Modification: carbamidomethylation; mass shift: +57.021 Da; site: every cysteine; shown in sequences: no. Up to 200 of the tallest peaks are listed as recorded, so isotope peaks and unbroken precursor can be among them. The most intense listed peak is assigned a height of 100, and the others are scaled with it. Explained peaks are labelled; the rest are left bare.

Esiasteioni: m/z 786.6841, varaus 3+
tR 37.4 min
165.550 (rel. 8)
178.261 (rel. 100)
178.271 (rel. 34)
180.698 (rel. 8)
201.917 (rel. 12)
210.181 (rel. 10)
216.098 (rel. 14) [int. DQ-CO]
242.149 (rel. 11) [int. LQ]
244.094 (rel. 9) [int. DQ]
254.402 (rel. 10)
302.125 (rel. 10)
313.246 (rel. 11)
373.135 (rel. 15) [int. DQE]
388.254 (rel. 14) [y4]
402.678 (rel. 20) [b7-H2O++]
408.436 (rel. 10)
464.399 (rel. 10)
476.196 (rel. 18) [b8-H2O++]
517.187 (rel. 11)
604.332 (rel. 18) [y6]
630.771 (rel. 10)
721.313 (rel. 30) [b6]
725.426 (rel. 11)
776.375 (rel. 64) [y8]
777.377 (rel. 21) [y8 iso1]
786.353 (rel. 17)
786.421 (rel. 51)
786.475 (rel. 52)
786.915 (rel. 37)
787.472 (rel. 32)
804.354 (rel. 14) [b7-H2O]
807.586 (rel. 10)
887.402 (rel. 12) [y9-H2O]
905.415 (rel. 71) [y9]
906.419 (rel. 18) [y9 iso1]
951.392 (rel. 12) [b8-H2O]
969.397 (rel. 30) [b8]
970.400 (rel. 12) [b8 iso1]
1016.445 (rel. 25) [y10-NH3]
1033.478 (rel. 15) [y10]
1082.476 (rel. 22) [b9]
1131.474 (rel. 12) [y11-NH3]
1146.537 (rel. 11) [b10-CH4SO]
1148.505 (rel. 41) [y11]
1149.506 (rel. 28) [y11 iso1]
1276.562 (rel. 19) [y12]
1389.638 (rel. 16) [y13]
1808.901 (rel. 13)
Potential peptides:
1) KDQEGYTM[Oxidation]LQDQEGDTDAGLK [0.90]
Modified residues: oxidation on M8; Theoretical neutral mass: 2357.0329 Da; Precursor mass error: -1.0 ppm; Intensity explained: 56%; Bond coverage: 9 of 20; Order not shown by the fragments: K1-Y6, T7-M8, G14-D15, T16-D17, A18-K21

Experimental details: The digesting enzyme was trypsin. Instrument: Orbitrap Fusion Lumos; fragmentation: HCD.